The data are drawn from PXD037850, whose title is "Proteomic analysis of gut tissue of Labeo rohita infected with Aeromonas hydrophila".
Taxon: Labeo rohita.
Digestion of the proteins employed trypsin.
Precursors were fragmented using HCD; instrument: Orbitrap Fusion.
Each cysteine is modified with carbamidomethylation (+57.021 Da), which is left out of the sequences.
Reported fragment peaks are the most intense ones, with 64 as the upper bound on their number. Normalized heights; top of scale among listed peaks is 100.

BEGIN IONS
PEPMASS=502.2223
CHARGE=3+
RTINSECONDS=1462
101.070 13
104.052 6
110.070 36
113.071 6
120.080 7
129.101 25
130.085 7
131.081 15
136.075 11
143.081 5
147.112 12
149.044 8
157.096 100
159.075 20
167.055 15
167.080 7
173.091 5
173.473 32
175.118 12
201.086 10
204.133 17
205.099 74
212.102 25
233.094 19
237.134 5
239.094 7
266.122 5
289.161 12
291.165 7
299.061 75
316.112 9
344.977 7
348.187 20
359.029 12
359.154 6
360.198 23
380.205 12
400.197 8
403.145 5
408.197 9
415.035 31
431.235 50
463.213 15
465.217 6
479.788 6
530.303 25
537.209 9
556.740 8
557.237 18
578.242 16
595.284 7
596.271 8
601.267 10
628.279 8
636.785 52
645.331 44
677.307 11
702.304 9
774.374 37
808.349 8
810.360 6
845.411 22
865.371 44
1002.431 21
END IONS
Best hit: TMAAQHGMVDDGSGK
Reliability: high
Could also be: n/a
Error: +0.3 ppm
Cleavages seen: 13 of 14
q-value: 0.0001
Order taken from the database: A4-Q5
Fragment annotation: 101.070 is immonium Q; 104.052 is immonium M; 110.070 is immonium H; 129.101 is y1-H2O; 130.085 is y1-NH3; 147.112 is y1; 204.133 is y2; 205.099 is a2; 233.094 is b2; 291.165 is y3; 348.187 is y4; 408.197 is internal AAQH; 463.213 is y5; 556.740 is y11-H2O++; 557.237 is y11-NH3++; 578.242 is y6; 601.267 is y12++; 628.279 is y13-NH3++; 636.785 is y13++; 677.307 is y7; 702.304 is y14++; 808.349 is y8; 865.371 is y9; 1002.431 is y10